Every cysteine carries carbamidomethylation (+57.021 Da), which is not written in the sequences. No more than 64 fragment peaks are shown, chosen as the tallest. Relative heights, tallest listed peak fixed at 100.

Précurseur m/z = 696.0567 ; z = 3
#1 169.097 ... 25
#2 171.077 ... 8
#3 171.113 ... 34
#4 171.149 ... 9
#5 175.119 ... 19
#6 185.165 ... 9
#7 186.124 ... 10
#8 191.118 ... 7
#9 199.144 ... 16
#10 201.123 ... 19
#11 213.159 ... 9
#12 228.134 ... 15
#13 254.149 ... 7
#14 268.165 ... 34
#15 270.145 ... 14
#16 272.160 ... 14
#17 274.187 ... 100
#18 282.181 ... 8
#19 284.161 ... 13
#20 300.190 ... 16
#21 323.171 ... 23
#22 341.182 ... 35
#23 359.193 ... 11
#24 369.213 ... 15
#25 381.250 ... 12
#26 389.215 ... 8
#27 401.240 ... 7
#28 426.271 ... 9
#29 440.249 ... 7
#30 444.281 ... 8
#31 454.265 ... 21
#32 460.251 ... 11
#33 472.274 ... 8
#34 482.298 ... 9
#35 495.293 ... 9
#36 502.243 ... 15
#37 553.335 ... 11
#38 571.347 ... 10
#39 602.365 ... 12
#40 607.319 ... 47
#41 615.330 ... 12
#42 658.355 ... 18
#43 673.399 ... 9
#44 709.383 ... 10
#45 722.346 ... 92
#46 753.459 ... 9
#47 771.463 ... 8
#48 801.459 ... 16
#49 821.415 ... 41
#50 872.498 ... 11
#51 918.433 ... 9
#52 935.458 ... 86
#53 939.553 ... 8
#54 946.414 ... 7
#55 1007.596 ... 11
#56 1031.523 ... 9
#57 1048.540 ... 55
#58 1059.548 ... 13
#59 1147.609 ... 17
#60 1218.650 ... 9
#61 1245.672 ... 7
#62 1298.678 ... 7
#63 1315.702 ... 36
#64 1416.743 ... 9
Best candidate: GITSIVVTPAVINVDFADVR
Match confidence: 99%
Formula: C94H156N24O29; Calculated mass: 2085.1470 Da; Error: +0.6 ppm; Bond coverage: 18 of 19; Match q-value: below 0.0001; Protein: Cell division protein FtsZ (ftsZ, O66809); Location: 192-211; Species: Aquifex aeolicus; Stretches of unproven order: G1-I2
Fragment assignments: 169.10 int. PA, 171.11 b(2), 171.15 int. VV-CO, 175.12 y(1), 185.17 int. IV-CO, 199.14 int. VV, 201.12 int. SI, 213.16 int. IV, 228.13 int. IN, 254.15 b(3)-H2O, 268.17 int. PAV, 270.15 int. TPA, 272.16 b(3), 274.19 y(2), 282.18 int. SIV-H2O, 300.19 int. SIV, 341.18 b(4)-H2O, 359.19 b(4), 369.21 int. VTPA, 381.25 int. PAVI, 389.22 y(3), 401.24 int. TSIV, 426.27 int. VINV, 444.28 a(5), 454.27 b(5)-H2O, 460.25 y(4), 472.27 b(5), 495.29 int. PAVIN, 553.34 b(6)-H2O, 571.35 b(6), 607.32 y(5), 658.36 y(12) 2+, 722.35 y(6), 771.46 b(8), 821.42 y(7), 918.43 y(8)-NH3, 935.46 y(8), 939.55 b(10), 1031.52 y(9)-NH3, 1048.54 y(9), 1147.61 y(10), 1218.65 y(11), 1298.68 y(12)-NH3, 1315.70 y(12), 1416.74 y(13)
Likely co-fragmented peptide: EVLEMVQGAMQAGAAGLSIGR, 3+, precursor 696.69. Ions: 602.37 y(6), 673.40 y(7), 801.46 y(9), 872.50 y(10)

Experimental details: Species: Aquifex aeolicus. Enzymatic digestion was performed using trypsin. Instrument: Q Exactive, HCD.